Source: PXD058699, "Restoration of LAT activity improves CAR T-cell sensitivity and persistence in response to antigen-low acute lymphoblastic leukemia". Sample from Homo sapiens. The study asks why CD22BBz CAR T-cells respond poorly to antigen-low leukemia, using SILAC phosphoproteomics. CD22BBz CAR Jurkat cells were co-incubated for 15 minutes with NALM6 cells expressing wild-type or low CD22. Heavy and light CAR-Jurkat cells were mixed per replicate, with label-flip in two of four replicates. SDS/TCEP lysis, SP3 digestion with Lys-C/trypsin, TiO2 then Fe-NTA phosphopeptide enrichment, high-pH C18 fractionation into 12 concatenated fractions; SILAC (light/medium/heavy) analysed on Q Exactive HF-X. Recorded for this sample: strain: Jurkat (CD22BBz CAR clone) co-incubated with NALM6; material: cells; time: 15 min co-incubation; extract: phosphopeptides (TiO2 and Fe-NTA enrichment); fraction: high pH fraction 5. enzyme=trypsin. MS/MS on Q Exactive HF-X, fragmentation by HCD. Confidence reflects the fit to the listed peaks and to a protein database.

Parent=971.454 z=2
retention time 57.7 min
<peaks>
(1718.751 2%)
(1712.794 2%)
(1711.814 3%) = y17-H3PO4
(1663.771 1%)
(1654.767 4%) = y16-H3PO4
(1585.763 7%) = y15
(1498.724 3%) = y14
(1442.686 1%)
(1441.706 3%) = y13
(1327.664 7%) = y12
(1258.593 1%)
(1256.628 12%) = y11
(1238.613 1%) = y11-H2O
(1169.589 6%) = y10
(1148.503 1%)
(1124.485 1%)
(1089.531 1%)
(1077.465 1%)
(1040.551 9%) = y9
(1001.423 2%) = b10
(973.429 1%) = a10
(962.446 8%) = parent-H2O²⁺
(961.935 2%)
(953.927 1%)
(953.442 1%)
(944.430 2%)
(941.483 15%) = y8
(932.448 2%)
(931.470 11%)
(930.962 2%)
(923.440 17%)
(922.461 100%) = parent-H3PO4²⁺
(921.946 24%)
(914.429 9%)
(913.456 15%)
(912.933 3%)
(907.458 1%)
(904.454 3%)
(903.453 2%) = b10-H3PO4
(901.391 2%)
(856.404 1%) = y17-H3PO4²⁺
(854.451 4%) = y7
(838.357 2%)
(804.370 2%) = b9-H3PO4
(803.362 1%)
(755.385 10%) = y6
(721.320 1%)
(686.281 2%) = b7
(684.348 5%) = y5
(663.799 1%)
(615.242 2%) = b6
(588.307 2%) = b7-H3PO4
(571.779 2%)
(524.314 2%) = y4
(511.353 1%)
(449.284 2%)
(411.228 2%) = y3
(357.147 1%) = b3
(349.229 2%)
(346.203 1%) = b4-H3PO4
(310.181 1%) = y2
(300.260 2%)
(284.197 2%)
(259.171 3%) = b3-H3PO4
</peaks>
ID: K(+4.03)GS(+79.97)SGNASEVSVAC(+57.02)LTER(+6.02)
Est. probability: 0.98
Monoisotopic mass: 1940.8908 Da | Bonds covered: 14 of 17 | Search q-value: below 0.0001 | Species: Homo sapiens | Observed mass: 1940.893 Da